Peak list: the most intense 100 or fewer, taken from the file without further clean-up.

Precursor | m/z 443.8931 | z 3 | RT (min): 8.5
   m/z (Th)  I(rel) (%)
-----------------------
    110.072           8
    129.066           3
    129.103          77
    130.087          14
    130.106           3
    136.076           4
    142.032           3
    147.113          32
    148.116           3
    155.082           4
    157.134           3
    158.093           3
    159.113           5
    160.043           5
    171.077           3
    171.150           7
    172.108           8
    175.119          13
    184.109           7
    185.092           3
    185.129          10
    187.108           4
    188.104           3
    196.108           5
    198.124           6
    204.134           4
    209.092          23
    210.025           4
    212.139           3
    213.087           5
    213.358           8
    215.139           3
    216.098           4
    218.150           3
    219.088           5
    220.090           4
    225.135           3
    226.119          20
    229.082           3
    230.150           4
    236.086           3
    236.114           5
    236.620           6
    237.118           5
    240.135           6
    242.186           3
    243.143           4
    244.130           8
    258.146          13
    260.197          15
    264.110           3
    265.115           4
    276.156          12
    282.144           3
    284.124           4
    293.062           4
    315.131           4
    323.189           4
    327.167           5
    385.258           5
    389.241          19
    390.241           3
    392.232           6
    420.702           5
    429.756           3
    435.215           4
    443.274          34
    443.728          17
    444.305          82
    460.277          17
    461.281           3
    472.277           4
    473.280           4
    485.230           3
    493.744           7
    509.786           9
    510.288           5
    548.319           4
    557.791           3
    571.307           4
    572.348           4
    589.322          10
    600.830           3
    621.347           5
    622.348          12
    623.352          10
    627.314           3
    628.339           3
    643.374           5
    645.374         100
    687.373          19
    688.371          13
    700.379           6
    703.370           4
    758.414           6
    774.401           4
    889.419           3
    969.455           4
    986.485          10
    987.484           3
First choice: NTKPDANEALEK 99%
Modifications: none
Calculated mass: 1328.6572 Da
Precursor error: +0.2 ppm
Explained intensity: 30%
Cleavages seen: 9 of 11
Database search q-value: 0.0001
Protein match: Chloride intracellular channel protein (clic5b, Q6NXB5)
Position in protein: 286-297
Protein's organism: Danio rerio
Precursor neutral mass: 1328.657 Da
Residues whose order the peaks leave open: N1-T2, P4-D5
Assignments: y1-H2O = 129.103, y1-NH3 = 130.087, y1-H2O 13C = 130.106, y1 = 147.113, y1 13C = 148.116, a2 = 188.104, b2 = 216.098, y2-H2O = 258.146, y2 = 276.156, internal PDA = 284.124, internal ANE = 315.131, b3-NH3 = 327.167, y3 = 389.241, y3 13C = 390.241, y4 = 460.277, y4 13C = 461.281, y9-NH3²⁺ = 485.230, y9²⁺ = 493.744, y10²⁺ = 557.791, y5-H2O = 571.307, y5 = 589.322, b6 = 627.314, y6 = 703.370, y7 = 774.401, y9-NH3 = 969.455, y9 = 986.485, y9 13C = 987.484

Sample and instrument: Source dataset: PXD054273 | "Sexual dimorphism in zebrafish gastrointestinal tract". The analysed material came from Danio rerio. Recorded for this sample: material: gastrointestinal tract. Digestion: trypsin. Mass spectrometer Q Exactive HF, fragmentation HCD.